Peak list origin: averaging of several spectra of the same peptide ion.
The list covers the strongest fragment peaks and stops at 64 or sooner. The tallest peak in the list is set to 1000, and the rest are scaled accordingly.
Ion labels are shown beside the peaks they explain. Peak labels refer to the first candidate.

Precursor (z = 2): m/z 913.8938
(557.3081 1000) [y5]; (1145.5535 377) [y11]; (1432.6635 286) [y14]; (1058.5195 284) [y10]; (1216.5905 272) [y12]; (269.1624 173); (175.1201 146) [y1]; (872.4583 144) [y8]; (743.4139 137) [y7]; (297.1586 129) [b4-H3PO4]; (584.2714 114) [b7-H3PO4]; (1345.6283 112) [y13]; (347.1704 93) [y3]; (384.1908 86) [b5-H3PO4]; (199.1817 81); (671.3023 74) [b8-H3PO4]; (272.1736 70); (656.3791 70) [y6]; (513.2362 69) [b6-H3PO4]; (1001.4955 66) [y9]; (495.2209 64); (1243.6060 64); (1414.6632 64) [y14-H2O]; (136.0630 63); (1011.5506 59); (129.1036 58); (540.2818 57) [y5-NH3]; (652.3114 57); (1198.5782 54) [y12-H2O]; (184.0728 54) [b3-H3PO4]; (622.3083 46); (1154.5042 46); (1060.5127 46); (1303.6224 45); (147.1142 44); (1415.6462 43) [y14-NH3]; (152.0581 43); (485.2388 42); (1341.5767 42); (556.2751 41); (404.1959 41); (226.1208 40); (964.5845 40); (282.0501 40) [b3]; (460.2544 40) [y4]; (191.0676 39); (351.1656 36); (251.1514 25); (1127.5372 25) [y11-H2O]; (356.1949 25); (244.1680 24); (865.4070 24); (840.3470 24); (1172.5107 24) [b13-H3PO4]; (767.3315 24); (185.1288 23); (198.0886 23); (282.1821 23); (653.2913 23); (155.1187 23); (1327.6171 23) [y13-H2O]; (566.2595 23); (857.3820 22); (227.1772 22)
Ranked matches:
- GGS[+79.9663]ISEASGEESVPLGDR (0.98)
Theoretical neutral mass: 1825.7731 Da
Share of listed intensity explained: 71%
From protein: Junctional sarcoplasmic reticulum protein 1 (Jsrp1, Q3MI48)
Location: 221-238
Species: Mus musculus
Residues whose order the peaks leave open: G1-S3, G16-D17

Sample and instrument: organism=Mus musculus. Tandem mass spectra were obtained by HCD.